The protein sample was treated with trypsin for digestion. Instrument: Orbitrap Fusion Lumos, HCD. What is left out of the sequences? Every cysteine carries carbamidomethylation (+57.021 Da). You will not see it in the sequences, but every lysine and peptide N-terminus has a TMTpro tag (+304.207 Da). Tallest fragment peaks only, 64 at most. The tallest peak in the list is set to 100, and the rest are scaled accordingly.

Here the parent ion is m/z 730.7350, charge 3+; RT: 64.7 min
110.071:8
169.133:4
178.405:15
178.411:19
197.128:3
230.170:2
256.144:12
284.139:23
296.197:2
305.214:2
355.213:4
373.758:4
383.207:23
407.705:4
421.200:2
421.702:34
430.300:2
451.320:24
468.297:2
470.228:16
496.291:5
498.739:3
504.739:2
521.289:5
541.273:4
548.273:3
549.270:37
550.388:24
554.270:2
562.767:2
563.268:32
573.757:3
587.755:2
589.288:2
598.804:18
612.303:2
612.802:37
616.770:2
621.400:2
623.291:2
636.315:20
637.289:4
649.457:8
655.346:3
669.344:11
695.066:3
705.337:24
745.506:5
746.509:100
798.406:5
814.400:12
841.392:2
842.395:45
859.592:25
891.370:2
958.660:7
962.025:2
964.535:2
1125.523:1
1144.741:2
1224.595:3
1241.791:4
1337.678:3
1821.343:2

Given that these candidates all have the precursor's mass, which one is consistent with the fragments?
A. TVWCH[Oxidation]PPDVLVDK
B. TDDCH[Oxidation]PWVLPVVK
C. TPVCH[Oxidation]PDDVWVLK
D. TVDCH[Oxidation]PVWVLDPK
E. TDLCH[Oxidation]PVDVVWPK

Select B (TDDCH[Oxidation]PWVLPVVK). Matching the b and y ions to the spectrum gives 1 for A, 14 for B, 1 for C, 1 for D and 2 for E.

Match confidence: 90%
Ion assignments: 746.509 y4 | 859.592 y5 | 451.320 y1 | 550.388 y2 | 383.207 internal PWV | 636.315 b3 | 649.457 y3 | 110.071 Imm-H | 958.660 y6 | 521.289 b2 | 496.291 internal PWVL | 1241.791 y8 | 373.758 y4++ | 305.214 intact tag | 1144.741 y7 | 621.400 y8++ | 430.300 y5++ | 616.770 b7++ | 296.197 internal PVV